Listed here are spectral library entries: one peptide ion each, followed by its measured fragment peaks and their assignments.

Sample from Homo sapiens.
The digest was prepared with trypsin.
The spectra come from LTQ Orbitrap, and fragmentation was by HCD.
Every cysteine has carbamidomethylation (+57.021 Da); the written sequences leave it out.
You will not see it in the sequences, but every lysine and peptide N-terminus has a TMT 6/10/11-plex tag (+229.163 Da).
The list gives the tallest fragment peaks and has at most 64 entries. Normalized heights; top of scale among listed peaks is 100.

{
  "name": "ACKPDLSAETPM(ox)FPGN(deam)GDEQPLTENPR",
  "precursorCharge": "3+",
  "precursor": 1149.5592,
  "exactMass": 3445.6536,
  "msms": [[1531.816, 24, "b10+"], [1524.691, 49, "y14+"], [1503.831, 8], [1487.787, 9], [1430.763, 25, "b9+"], [1427.632, 16, "y13+"], [1370.614, 33, "y12+"], [1301.726, 11, "b8+"], [1255.587, 69, "y11+"], [1230.687, 8, "b7+"], [1143.650, 8, "b6+"], [1128.555, 14], [1083.540, 42, "y9+"], [1030.575, 30, "b5+"], [961.989, 13, "b13++"], [958.424, 11, "y17++"], [956.501, 7], [954.495, 19, "y8+"], [947.994, 19], [929.992, 22], [915.987, 16], [888.455, 37, "b12++"], [879.446, 8, "b12-H2O++"], [875.458, 11], [856.457, 46], [847.956, 7], [836.383, 13, "y15++"], [826.440, 83, "y7+"], [818.495, 28, "b3+"], [814.940, 16, "b11++"], [806.435, 8], [792.924, 14], [766.411, 92, "b10++"], [765.910, 9], [762.848, 51, "y14++"], [757.407, 28, "b10-H2O++"], [752.416, 18], [744.400, 26], [715.888, 93, "b9++"], [715.388, 8], [701.890, 24], [699.257, 8], [651.366, 28, "b8++"], [637.369, 9], [616.299, 18, "y5+"], [615.847, 21, "b7++"], [572.332, 12, "b6++"], [515.790, 100, "b5++"], [515.255, 13, "y4+"], [461.236, 8, "b2+"], [442.158, 17, "int PGN(deam)GD"], [409.750, 10, "b3++"], [392.163, 23, "int PM(ox)F"], [386.214, 23, "y3+"], [301.207, 9, "b1+"], [274.091, 9], [272.172, 21, "y2+"], [245.095, 50, "int PM(ox)"], [230.170, 23, "cleaved tag"], [204.087, 14], [181.097, 12], [173.505, 28], [168.065, 5], [138.055, 14]]
}
Confidence: 0.95

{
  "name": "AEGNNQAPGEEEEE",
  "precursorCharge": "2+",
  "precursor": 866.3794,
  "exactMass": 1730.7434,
  "msms": [[1326.611, 3, "b11+"], [1197.569, 7, "b10+"], [971.427, 4], [914.452, 100, "b7+"], [913.444, 4], [897.426, 16, "b7-NH3+"], [896.432, 3], [889.343, 4, "y8+"], [886.457, 31, "a7+"], [870.459, 8], [869.430, 9], [843.414, 91, "b6+"], [842.412, 5], [826.393, 8, "b6-NH3+"], [825.427, 4], [818.304, 47, "y7+"], [815.419, 24, "a6+"], [807.427, 11], [801.434, 6], [801.095, 8], [800.294, 11, "y7-H2O+"], [732.382, 16], [715.356, 25, "b5+"], [687.359, 5, "a5+"], [671.252, 18, "int PGEEEE"], [653.239, 3], [643.258, 3], [601.314, 9, "b4+"], [542.209, 25, "int PGEEE"], [524.199, 8], [514.211, 5], [496.204, 6], [473.329, 6], [430.249, 12, "b2+"], [413.166, 32, "int PGEE"], [395.155, 9], [388.134, 9, "y3-H2O+"], [385.170, 6], [376.273, 5], [370.124, 7], [367.162, 8], [358.180, 3], [352.113, 6], [316.113, 6, "int GEE"], [301.207, 8, "b1+"], [301.148, 5], [284.124, 27, "int PGE"], [277.101, 4, "y2+"], [259.092, 33, "y2-H2O+"], [256.127, 4], [241.082, 26], [231.096, 5], [230.168, 10, "cleaved tag"], [213.085, 6], [195.075, 3], [187.069, 9, "int EG"], [173.506, 4], [155.080, 10, "int PG"], [152.055, 4], [148.059, 6, "y1+"], [147.075, 4], [138.053, 3], [136.060, 5], [102.053, 6, "immonium E"]]
}
Confidence: 0.99